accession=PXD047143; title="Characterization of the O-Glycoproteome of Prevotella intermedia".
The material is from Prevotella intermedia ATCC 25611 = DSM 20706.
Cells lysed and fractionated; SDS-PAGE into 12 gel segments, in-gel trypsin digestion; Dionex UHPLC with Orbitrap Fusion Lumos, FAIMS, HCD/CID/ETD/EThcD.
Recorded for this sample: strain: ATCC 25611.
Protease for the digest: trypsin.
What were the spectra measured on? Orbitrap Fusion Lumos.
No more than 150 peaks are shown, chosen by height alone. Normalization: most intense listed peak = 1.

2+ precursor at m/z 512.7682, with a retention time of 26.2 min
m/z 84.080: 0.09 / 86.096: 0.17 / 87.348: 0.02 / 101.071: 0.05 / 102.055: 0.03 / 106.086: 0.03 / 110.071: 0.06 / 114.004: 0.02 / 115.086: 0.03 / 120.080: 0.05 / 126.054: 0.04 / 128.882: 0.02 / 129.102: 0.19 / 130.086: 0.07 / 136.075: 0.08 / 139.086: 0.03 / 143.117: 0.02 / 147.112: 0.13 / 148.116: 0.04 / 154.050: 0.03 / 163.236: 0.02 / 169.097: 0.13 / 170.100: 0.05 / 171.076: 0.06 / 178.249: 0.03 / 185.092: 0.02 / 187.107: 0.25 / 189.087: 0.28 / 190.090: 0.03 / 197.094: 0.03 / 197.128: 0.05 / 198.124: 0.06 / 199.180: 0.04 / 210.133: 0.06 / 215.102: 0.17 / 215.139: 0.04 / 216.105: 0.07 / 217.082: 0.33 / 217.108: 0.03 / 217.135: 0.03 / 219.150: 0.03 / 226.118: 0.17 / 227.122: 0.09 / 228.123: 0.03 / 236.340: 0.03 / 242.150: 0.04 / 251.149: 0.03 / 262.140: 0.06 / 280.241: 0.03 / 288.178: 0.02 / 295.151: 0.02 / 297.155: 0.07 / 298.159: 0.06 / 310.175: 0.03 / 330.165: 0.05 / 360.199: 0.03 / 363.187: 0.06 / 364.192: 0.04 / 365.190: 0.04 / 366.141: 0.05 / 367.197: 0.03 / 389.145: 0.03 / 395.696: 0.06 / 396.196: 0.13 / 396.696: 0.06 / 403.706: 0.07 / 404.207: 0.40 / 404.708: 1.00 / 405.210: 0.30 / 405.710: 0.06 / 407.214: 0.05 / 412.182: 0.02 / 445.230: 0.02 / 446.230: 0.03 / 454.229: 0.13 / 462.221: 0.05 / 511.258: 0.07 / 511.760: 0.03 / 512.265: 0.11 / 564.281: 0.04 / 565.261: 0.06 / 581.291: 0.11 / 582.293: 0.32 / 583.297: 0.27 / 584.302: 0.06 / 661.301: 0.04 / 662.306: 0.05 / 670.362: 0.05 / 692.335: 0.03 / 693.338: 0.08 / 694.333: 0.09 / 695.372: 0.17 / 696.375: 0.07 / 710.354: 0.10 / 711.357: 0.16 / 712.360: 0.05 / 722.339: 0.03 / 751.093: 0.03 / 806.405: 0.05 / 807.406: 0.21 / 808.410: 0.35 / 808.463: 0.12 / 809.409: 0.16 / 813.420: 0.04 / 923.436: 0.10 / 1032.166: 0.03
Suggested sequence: SELLQSGYK
Confidence: very strong, 99%
Other contenders: none
Mods: none
Elemental formula: C45H73N11O16
Bond coverage: 7 of 8
Measured neutral mass: 1023.522 Da
Assigned peaks: y_1+ at 147.112, y_2+ at 310.175, y_3+ at 367.197, y_4+ at 454.229, y_5+ at 582.293, y_6+ at 695.372, y_7+ at 808.463, b_2+ at 217.082, b_3+ at 330.165, y_1-H2O+ at 129.102, y_1-NH3+ at 130.086, y_5-H2O+ at 564.281, y_5-NH3+ at 565.261, a_2+ at 189.087, imm K-NH3 at 84.080, imm L/I at 86.096, imm Q at 101.071, imm E at 102.055, imm Y at 136.075, a_2+ isotope at 190.090, y_6+ isotope at 696.375